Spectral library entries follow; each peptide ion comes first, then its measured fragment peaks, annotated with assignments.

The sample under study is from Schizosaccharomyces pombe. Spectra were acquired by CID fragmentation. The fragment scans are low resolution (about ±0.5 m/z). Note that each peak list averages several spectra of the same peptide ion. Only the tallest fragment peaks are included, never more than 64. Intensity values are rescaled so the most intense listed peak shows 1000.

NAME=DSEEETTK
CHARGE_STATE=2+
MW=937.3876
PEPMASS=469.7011
M/Z	Rel. Int.	label
157.0	25
175.2	58
199.2	38
203.0	83	b2
239.1	58
241.2	27
248.1	75	y2
285.0	508
296.2	40
308.4	25
314.2	168	b3-18
315.0	25
321.5	35
332.2	42
334.7	30
342.9	269
349.3	110	y3
350.8	25
354.1	27
359.7	25
368.8	57
378.3	30
404.4	26
405.2	56
407.1	37
409.6	90
412.3	50
417.2	117
422.8	30
424.5	34
425.2	62
426.3	70
428.5	28
433.8	71
434.2	42
435.4	59
436.3	74
439.3	34
441.4	160
442.7	155
443.6	69
449.0	29
451.5	861
452.1	372
453.1	79
456.4	25
458.3	143
460.8	1000	parent-18^2
461.4	66
478.2	102	y4
536.0	33
554.3	29
572.3	28
607.3	471	y5
608.4	70	y5 M+1
654.9	31
673.3	61
691.2	29	b6
718.4	33
719.4	35
736.3	392	y6
737.4	118	y6 M+1
738.1	61
792.2	35	b7
Probability correct: 99%

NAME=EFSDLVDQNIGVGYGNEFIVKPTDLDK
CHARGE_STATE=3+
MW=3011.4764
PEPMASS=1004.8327
M/Z	Rel. Int.	label
443.2	30
461.2	56	b4-18
546.2	38
574.2	73
592.3	34	b5
673.3	68	b6-18
688.4	77	y6
691.4	48	b6
738.3	123	y13^2
806.5	39	b7
816.5	85	y7
818.5	41
819.8	60
820.5	58
839.4	71
845.8	32
848.6	462	y15^2
849.6	114
898.0	84	y16^2
907.0	29
913.1	47
915.7	43	y8
919.5	38	b17^2
926.7	659	y17^2
927.5	83
931.6	47
960.9	30
969.6	36
974.8	30
983.3	168	y18^2
984.0	43
986.7	112
987.4	92
993.0	77	b18^2
995.7	31
1031.6	36
1040.3	177	y19^2
1041.0	45
1088.4	32
1095.8	146
1096.4	48
1104.3	122	y20^2
1105.1	54
1143.5	142	b10-18
1144.6	107
1152.8	74
1153.6	56
1161.8	1000	y21^2
1162.7	194
1190.6	33
1202.6	93
1211.4	545	y22^2
1267.7	76	y23^2
1291.5	37
1292.6	59
1299.9	37
1300.5	41
1313.7	36
1317.5	51
1320.0	32
1325.2	66	y24^2
1368.9	136	y25^2
1369.8	40
1444.9	60
Probability correct: 99%

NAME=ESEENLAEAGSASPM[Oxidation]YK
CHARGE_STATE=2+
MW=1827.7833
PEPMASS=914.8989
M/Z	Rel. Int.	label
468.0	164
490.4	209
554.4	613	y4
555.3	177	y4 M+1
577.3	163
641.3	915	y5
642.4	240	y5 M+1
649.5	83
656.8	71
684.3	509	b6-18
685.3	245
686.2	68
688.0	108
695.4	56	y6-17
712.3	339	y6
737.5	144
755.2	75	b7-18
773.3	68	b7
781.0	124
799.4	248	y7
843.3	73
846.4	57
856.3	874	y8
857.4	411	y8 M+1
863.4	179
884.2	188
885.5	189
886.2	120
891.3	201
897.3	1000
898.2	262
902.3	283	b8
955.4	195	b9-18
956.8	219
973.4	208	b9
1012.7	164
1056.4	440	y10
1057.3	350	y10 M+1
1099.4	184	b11-18
1117.2	60
1127.5	315	y11
1170.6	228	b12-18
1171.4	204	b12-18 M+1
1188.3	280	b12
1239.3	53
1241.5	118
1257.5	441	b13-18
1258.5	218
1259.4	185
1275.6	316	b13
Probability correct: 99%

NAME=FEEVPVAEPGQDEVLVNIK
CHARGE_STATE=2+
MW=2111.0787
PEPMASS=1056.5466
M/Z	Rel. Int.	label
374.3	39	y3
397.2	36
406.2	39	b3
473.4	24	y4
477.3	25	a4
505.3	68	b4
544.3	16
586.4	38	y5
602.4	13
606.5	28	y11^2
607.3	14
673.3	42	a6
685.5	15	y6
701.4	39	b6
705.3	26
754.4	13	b7-18
772.4	68	b7
773.4	19	b7 M+1
784.4	16
795.6	27	y15-18^2
796.6	13
802.3	59
803.4	18
804.6	649	y15^2
814.5	34	y7
854.2	79	y16^2
855.4	14
873.5	28	a8
883.4	37	b8-18
901.4	305	b8
902.4	85	b8 M+1
918.6	16
929.5	33	y8
983.5	24
1037.9	24
1039.3	26
1114.6	26	y10
1183.6	18	b11
1193.7	13
1194.6	21	y11-17
1211.6	1000	y11
1212.6	403	y11 M+1
1213.6	27
1234.6	15
1298.6	14	b12
1322.6	54	y12-18
1323.7	26
1340.6	178	y12
1341.7	84	y12 M+1
1411.6	180	y13
1412.7	92	y13 M+1
1510.7	19
1526.6	35	b14
1527.7	19	b14 M+1
1590.8	13
1607.8	544	y15
1608.8	320	y15 M+1
1609.8	25
1639.6	26	b15
1640.7	17	b15 M+1
1738.7	85	b16
1739.8	59	b16 M+1
1852.8	14
1853.7	13
Probability correct: 99%

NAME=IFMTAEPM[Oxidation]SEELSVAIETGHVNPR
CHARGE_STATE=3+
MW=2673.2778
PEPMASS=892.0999
M/Z	Rel. Int.	label
261.1	12
347.2	13
415.4	14
433.2	21
493.2	21	b4
526.2	18
544.0	13
546.1	28
562.5	22
564.1	36	b5
657.2	13
661.5	37
665.1	18
675.2	93	b6-18
676.4	27
679.4	18
693.1	82	b6
694.2	16	b6 M+1
724.6	51
755.6	12
761.8	36
772.1	12
780.4	19
799.6	88	y22-18^3
805.3	90
805.7	272	y22^3
826.4	12
843.0	17
845.7	13
848.4	36
854.7	37	y23^3
864.8	25
909.5	16
910.3	13
959.6	80
960.1	47
982.3	20
983.0	29
991.7	1000	y18^2
992.5	146
1022.3	14
1024.0	35
1040.3	15
1047.1	134	y19-18^2
1048.2	20
1056.2	599	y19^2
1057.0	101
1059.2	76
1060.2	35
1082.5	12
1084.7	12
1091.7	334	y20^2
1092.5	46
1093.6	25
1094.4	12
1110.3	12
1133.5	18
1142.2	352	y21^2
1198.7	41	y22-18^2
1199.5	20
1207.8	265	y22^2
1208.6	51
1279.5	12
1710.7	12
Probability correct: 99%